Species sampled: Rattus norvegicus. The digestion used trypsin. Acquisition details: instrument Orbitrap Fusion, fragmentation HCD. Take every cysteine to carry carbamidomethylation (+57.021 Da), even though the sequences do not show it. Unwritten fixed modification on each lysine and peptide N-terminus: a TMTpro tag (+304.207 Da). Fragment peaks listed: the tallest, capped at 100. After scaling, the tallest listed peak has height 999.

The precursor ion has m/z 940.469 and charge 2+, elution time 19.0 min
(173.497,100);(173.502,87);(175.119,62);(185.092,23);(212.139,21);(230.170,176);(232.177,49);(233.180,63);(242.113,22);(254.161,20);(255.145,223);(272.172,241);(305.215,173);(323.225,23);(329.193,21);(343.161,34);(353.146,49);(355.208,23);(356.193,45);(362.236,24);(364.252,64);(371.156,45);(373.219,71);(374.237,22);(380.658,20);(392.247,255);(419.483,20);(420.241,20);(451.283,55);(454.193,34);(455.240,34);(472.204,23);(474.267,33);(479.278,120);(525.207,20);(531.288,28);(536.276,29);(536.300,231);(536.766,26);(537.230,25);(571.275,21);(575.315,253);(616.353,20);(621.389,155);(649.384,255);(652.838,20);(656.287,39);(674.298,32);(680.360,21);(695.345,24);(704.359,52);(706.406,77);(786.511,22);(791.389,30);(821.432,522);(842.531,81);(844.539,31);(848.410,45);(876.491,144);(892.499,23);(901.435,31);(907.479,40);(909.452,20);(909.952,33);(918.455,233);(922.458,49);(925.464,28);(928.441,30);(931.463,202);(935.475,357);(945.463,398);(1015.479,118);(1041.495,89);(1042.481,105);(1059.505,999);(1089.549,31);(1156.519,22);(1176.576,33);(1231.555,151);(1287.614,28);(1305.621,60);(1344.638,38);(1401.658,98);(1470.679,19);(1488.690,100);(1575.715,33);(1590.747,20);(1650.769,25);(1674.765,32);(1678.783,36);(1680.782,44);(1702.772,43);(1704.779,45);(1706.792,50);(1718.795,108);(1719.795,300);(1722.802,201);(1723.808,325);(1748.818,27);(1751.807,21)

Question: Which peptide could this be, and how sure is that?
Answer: SSGIGDNPGSETTTPR, secure, 99%

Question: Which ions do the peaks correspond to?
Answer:
mz,ion
175.119,y1+
242.113,int. PGS
254.161,y2-H2O+
255.145,y2-NH3+
272.172,y2+
305.215,whole tag
343.161,int. GIGD
355.208,y3-H2O+
356.193,y3-NH3+
364.252,a1+
371.156,int. PGSE
373.219,y3+
392.247,b1+
451.283,a2+
472.204,int. PGSET
474.267,y4+
479.278,b2+
536.300,b3+
575.315,y5+
621.389,a4+
649.384,b4+
704.359,y6+
706.406,b5+
791.389,y7+
821.432,b6+
848.410,y8+
907.479,a7+
918.455,b7-NH3+
928.441,y9-NH3+
931.463,parent-H2O++
935.475,b7+
945.463,y9+
1041.495,y10-H2O+
1042.481,y10-NH3+
1059.505,y10+
1089.549,b9+
1156.519,y11-H2O+
1176.576,b10+
1231.555,y12+
1287.614,b11-H2O+
1305.621,b11+
1344.638,y13+
1401.658,y14+
1470.679,y15-H2O+
1488.690,y15+
1590.747,b14-H2O+

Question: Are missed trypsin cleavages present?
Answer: There are none.